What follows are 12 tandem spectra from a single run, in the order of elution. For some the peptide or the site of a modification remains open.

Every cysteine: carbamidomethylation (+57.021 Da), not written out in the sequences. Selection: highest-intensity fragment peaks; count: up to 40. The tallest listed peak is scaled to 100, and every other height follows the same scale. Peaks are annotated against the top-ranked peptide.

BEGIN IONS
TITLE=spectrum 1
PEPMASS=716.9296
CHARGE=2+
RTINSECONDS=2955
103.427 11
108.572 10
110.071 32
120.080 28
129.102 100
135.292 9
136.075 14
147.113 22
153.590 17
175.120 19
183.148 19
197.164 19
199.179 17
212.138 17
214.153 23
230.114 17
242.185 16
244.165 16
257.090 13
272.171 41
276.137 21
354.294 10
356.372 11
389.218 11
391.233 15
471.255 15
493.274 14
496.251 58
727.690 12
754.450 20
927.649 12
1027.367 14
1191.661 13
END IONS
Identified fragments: 110.071 (H immonium); 129.102 (y1-H2O); 147.113 (y1); 242.185 (b2); 496.251 (y4); 1191.661 (y11)
Leading candidate: KLILGGIEIPHDK
Confidence: likely

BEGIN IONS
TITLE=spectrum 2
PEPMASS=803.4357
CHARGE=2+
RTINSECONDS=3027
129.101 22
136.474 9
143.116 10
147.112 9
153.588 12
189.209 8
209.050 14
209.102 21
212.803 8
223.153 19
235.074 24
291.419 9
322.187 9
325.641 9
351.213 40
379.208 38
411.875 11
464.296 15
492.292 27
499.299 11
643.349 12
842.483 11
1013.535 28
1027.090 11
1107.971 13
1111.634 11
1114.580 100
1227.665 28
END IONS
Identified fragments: 143.116 (a2); 209.102 (int. AH); 322.187 (int. LAH); 351.213 (a4); 379.208 (b4); 464.296 (a5); 492.292 (b5); 499.299 (y4); 1013.535 (y10); 1114.580 (y11); 1227.665 (y12)
Leading candidate: GLAHITGGGITENLPR
Confidence: very likely
Precursor error: -4.1 ppm | Order not shown by the fragments: G1-H4, G7-E12, N13-R16

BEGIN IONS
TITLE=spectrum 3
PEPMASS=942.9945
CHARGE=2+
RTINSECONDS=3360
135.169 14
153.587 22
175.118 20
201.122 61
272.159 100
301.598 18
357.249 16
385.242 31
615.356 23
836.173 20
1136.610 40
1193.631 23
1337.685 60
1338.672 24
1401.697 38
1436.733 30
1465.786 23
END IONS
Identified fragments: 175.118 (y1); 201.122 (b2); 272.159 (b3); 357.249 (a4); 385.242 (b4); 615.356 (y5); 1136.610 (y12-CH4SO); 1193.631 (y13-CH4SO); 1337.685 (y15-CH4SO)
Leading candidate: TVAIVGSGPAGM[+15.9949]AAAQQLAR
Confidence: very likely
Precursor error: -7.6 ppm | Order not shown by the fragments: T1-V2, V5-A15, Q16-A19

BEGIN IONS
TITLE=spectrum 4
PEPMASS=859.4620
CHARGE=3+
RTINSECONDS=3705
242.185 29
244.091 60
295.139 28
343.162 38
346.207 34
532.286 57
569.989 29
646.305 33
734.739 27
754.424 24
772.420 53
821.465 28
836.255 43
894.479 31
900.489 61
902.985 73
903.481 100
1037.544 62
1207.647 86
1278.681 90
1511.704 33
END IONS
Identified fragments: 242.185 (b2); 244.091 (int. DQ); 343.162 (int. DQV); 772.420 (b7); 894.479 (b18-NH3(2+)); 900.489 (y8); 902.985 (b18(2+)); 903.481 (b18(2+)+i); 1037.544 (y9); 1207.647 (y11); 1278.681 (y12)
Leading candidate: LKDQVTSPGGTTIAGLHQLEQGGLR
Confidence: very likely
Precursor error: -3.0 ppm | Order not shown by the fragments: L1-K2, D3-S7, P8-I13, G15-L16, L19-R25

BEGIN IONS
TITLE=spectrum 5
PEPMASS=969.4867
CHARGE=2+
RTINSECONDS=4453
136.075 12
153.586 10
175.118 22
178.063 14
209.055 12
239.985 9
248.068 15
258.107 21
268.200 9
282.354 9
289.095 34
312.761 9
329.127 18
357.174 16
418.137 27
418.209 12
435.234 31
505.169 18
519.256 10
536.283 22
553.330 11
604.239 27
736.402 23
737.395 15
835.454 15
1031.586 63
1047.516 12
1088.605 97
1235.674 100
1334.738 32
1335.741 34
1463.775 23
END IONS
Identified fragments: 136.075 (Y immonium); 175.118 (y1); 248.068 (int. SC); 258.107 (int. QE); 289.095 (int. CQ); 329.127 (b3-H2O); 357.174 (int. QEV); 418.137 (int. CQE); 418.209 (y3-NH3); 435.234 (y3); 505.169 (int. SCQE); 519.256 (y4-NH3); 536.283 (y4); 604.239 (b5); 736.402 (y6); 835.454 (y7); 1031.586 (y9); 1088.605 (y10); 1235.674 (y11); 1334.738 (y12); 1335.741 (y12+i); 1463.775 (y13)
Leading candidate: VSCQEVFGPVVTVTPYR
Confidence: near certain
Precursor error: -6.6 ppm | Order not shown by the fragments: V1-Q4, P9-V10, T12-V13, P15-Y16

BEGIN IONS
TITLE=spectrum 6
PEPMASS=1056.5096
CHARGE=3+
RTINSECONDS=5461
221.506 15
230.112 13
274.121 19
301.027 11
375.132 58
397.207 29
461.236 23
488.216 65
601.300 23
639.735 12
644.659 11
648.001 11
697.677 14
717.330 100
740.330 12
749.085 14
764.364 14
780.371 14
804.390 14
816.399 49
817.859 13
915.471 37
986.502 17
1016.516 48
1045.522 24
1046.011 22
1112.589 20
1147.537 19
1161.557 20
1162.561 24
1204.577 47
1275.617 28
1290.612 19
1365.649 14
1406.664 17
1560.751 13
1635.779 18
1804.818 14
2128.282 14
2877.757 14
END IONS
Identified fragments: 230.112 (int. ASA); 274.121 (int. CL); 375.132 (b3); 488.216 (b4); 601.300 (b5); 717.330 (y6); 816.399 (y7); 915.471 (y8); 1016.516 (y9); 1204.577 (y11); 1275.617 (y12); 1406.664 (y13); 1635.779 (y16)
Leading candidate: DVCLIPVSAHGTNPASAAMAGMTVVPVACDR
Confidence: very likely
Precursor error: +1.2 ppm | Order not shown by the fragments: D1-C3, P6-A15, S16-A18, G21-M22, P26-R31

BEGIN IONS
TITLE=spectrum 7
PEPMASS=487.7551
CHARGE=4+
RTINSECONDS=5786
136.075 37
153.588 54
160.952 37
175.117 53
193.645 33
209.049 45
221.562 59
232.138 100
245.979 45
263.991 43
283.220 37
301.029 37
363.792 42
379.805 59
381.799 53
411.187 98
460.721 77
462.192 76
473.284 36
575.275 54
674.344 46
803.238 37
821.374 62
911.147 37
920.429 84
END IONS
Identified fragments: 175.117 (y1); 232.138 (y2); 411.187 (b7(2+)); 460.721 (b8(2+)); 462.192 (y4); 575.275 (y5); 674.344 (y6); 821.374 (b7); 920.429 (b8)
Leading candidate: AHHDVFNVLLQVLDDGR
Confidence: very likely
Precursor error: -2.5 ppm | Order not shown by the fragments: A1-N7, L9-Q11

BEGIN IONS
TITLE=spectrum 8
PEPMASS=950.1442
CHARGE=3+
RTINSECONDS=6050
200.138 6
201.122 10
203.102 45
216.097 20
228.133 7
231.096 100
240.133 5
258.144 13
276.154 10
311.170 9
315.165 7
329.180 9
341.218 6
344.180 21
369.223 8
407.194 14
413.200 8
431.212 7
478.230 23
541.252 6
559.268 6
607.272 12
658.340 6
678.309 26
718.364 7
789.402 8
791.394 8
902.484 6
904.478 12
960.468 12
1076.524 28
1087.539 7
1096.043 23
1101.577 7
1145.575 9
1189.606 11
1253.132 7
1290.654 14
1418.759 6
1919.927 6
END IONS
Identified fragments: 200.138 (int. QV-CO); 201.122 (int. IS); 203.102 (a2); 216.097 (int. SQ); 228.133 (int. QV); 231.096 (b2); 258.144 (y2-H2O); 276.154 (y2); 311.170 (int. ISQ-H2O); 315.165 (int. SQV); 329.180 (int. ISQ); 344.180 (b3); 407.194 (y3); 413.200 (b4-H2O); 431.212 (b4); 478.230 (y4); 559.268 (b5); 607.272 (y5); 658.340 (b6); 678.309 (y6); 791.394 (y7); 904.478 (y8); 960.468 (y18(2+)); 1076.524 (y10); 1087.539 (y21-NH3(2+)); 1096.043 (y21(2+)); 1145.575 (y22(2+)); 1189.606 (y11); 1253.132 (y24(2+)); 1290.654 (y12); 1418.759 (y13); 1919.927 (y18)
Leading candidate: TEISQVGTISANNDKTIGDLIAEAMEK
Confidence: near certain
Precursor error: -2.2 ppm | Order not shown by the fragments: T1-E2, G7-I9, S10-D14, G18-D19, E26-K27

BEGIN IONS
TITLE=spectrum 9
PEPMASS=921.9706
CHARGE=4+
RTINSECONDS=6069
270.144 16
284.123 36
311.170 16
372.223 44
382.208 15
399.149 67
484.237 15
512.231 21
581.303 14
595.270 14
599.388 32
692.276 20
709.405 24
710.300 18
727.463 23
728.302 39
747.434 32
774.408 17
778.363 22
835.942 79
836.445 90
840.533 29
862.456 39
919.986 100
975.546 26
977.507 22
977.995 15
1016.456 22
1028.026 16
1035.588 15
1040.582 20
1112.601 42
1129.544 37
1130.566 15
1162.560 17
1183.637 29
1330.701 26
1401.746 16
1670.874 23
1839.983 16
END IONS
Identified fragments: 270.144 (int. PAT); 284.123 (int. PAD); 399.149 (int. PADD); 512.231 (int. PADDL); 581.303 (y17(3+)); 747.434 (y7); 835.942 (y16(2+)); 836.445 (y16(2+)+i); 862.456 (y8); 919.986 (y18(2+)); 975.546 (y9); 977.507 (y19(2+)); 1028.026 (y20(2+)); 1112.601 (y10); 1183.637 (y11); 1330.701 (y12); 1401.746 (y13); 1670.874 (y16)
Leading candidate: GSITSVQAIYVPADDLTDPAPATAFAHLDATTVLSR
Confidence: very likely
Precursor error: -4.1 ppm | Order not shown by the fragments: G1-L16, P21-T23, A30-R36

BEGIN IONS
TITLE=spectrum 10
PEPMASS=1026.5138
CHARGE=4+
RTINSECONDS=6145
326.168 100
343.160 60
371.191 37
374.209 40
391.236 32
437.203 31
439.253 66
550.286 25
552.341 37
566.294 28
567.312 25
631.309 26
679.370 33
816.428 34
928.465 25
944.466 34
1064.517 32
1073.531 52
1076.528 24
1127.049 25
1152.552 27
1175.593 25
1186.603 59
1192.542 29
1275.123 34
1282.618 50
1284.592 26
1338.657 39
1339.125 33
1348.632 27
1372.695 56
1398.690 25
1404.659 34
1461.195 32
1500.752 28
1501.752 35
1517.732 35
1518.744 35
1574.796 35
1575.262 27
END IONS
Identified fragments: 326.168 (int. PDI); 371.191 (int. IQE); 374.209 (b3); 439.253 (int. PDIL); 566.294 (y4); 567.312 (b5-CH4SO); 631.309 (b5); 679.370 (y5); 816.428 (y6); 1073.531 (y8); 1186.603 (y9); 1282.618 (y21(2+)); 1372.695 (y10); 1404.659 (y23(2+)); 1461.195 (y24(2+)); 1500.752 (y11); 1501.752 (y11+i); 1517.732 (y25(2+))
Leading candidate: LM[+15.9949]IQEPDILLLDEPTNHLDAESVQWLEQHLQQYK
Confidence: very likely
Precursor error: -2.4 ppm | Order not shown by the fragments: L1-I3, Q4-E5, P6-L9, D12-E13, P14-V23, E27-Q28, Q31-K34

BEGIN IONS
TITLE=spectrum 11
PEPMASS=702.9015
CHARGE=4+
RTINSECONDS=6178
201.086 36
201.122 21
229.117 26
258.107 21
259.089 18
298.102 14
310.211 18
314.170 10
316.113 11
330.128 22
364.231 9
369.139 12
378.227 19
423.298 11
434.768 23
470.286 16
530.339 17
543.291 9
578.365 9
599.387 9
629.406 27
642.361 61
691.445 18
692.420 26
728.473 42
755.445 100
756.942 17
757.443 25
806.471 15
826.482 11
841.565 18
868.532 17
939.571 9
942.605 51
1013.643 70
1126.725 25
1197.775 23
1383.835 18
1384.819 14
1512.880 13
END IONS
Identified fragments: 201.086 (int. AE); 201.122 (int. EV-CO); 229.117 (int. EV); 258.107 (int. GEA); 259.089 (int. EE); 298.102 (int. EGE-H2O); 310.211 (int. PLV); 314.170 (int. IAE); 316.113 (int. EGE); 330.128 (int. AEE); 378.227 (b7(2+)); 423.298 (int. PLVI); 434.768 (b8(2+)); 470.286 (b9(2+)); 530.339 (y4); 543.291 (b5); 578.365 (b6-CH4SO); 599.387 (y11(2+)); 629.406 (y5); 642.361 (b6); 691.445 (b7-CH4SO); 692.420 (y13(2+)); 728.473 (y6); 755.445 (b7); 756.942 (y14(2+)); 757.443 (y14(2+)+i); 806.471 (y15(2+)); 841.565 (y7); 868.532 (b8); 939.571 (b9); 942.605 (y8); 1013.643 (y9); 1126.725 (y10); 1197.775 (y11); 1383.835 (y13); 1512.880 (y14)
Leading candidate: M[+15.9949]GKPLVIIAEEVEGEALATLVVNKLR
Confidence: near certain
Precursor error: -2.2 ppm | Order not shown by the fragments: M1-L5, G14-E15, N23-R26

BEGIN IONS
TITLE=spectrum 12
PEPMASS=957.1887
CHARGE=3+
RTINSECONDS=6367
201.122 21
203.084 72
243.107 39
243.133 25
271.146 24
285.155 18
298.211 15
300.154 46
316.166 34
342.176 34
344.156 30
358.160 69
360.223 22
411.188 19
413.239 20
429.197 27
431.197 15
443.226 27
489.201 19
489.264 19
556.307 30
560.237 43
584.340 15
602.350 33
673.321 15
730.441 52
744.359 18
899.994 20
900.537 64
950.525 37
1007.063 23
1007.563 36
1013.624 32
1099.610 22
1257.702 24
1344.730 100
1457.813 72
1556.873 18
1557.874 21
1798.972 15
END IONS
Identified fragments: 201.122 (int. IS); 203.084 (b2); 243.107 (int. GGQ); 243.133 (int. LE); 285.155 (int. GQV); 298.211 (int. IAI); 300.154 (int. DIA); 316.166 (b3); 342.176 (int. GGQV); 344.156 (int. TGGQ); 358.160 (int. LED); 360.223 (y3); 413.239 (int. DIAI); 429.197 (int. EDIA); 489.201 (int. MLED); 489.264 (y4); 560.237 (b5); 584.340 (y5-H2O); 602.350 (y5); 673.321 (b6); 730.441 (y6); 744.359 (b7); 899.994 (y17(2+)); 900.537 (y8); 950.525 (y18(2+)); 1007.063 (y19(2+)); 1007.563 (y19(2+)+i); 1013.624 (y9); 1257.702 (y11); 1344.730 (y12); 1457.813 (y13); 1556.873 (y14); 1557.874 (y14+i); 1798.972 (y17)
Leading candidate: AMLEDIAILTGGQVISEDLGIKLENVK
Confidence: near certain
Precursor error: -2.6 ppm | Order not shown by the fragments: A1-M2, E4-D5, G11-Q13, E17-D18, G20-I21, N25-K27

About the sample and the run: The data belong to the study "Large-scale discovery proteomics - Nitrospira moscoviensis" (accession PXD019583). The sample was taken from Nitrospira moscoviensis. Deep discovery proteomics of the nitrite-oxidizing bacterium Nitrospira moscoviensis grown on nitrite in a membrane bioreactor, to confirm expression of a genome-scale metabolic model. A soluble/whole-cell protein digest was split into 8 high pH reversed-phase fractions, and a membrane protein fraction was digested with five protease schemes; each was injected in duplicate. The sample: run type: fraction series; strain: M-1; genome: NZ_CP011801.1; material: cells; medium: NOB mineral salts medium with nitrite; setting: membrane bioreactor, steady state; extract: soluble protein fraction, high pH reversed-phase fractionated; fraction: high pH fraction 6. The proteins underwent trypsin digestion. MS used: Q Exactive.